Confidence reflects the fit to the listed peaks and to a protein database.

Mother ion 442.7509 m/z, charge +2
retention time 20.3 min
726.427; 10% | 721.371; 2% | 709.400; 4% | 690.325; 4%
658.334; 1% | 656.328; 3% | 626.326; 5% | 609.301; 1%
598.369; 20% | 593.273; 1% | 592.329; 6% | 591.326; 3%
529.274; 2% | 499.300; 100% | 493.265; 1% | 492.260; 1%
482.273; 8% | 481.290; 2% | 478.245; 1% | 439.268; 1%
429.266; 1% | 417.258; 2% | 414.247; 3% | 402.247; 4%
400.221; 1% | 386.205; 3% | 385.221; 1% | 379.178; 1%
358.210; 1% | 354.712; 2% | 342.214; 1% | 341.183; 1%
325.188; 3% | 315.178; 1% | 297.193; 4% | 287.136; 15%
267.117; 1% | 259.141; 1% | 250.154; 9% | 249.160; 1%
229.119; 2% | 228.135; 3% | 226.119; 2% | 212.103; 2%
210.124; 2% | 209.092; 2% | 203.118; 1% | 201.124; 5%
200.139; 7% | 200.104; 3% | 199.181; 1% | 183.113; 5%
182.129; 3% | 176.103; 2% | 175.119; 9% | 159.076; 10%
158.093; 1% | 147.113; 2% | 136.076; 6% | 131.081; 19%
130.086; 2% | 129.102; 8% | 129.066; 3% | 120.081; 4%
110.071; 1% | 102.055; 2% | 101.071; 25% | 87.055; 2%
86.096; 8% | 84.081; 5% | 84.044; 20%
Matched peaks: y1 = 175.119 | y4 = 402.247 | y5 = 499.300 | y5 2+ = 250.154 | y6 = 598.369 | y7 = 726.427 | b2 = 159.076 | b3 = 287.136 | b4 = 386.205 | y1-NH3 = 158.093 | y4-NH3 = 385.221 | y5-NH3 = 482.273 | y7-NH3 = 709.400 | a2 = 131.081 | a3 = 259.141 | a4 = 358.210 | int(AQ) = 200.104 | int(QV-CO) = 200.139 | int(PGG) = 212.103 | int(QV) = 228.135 | int(QVP) = 325.188 | Q-NH3 immonium = 84.044 | L/I immonium = 86.096 | Q immonium = 101.071
Call: SAQVPGGIR - 0.99
Chemical formula: C37H65N13O12; Precursor mass error: -0.4 ppm; From protein: Serine hydroxymethyltransferase (KIW84_015154, A0A9D5H0J0); Organism: Pisum sativum; Precursor neutral mass: 883.487 Da

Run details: Source species: Lathyrus oleraceus. The study asks how lipids move from the chloroplast envelope to the thylakoid membrane, testing for direct membrane contacts. Pea chloroplast membranes were split into inner envelope and thylakoid fractions and then separated on continuous sucrose gradients. Serial gradient fractions were profiled by proteomics to find proteins enriched in an intermediate-density membrane population. Experimental condition: material: chloroplast membrane fraction; extract: sucrose gradient membrane fraction, in-gel tryptic digest. The proteins underwent trypsin digestion. Tandem mass spectra were obtained on Orbitrap Eclipse.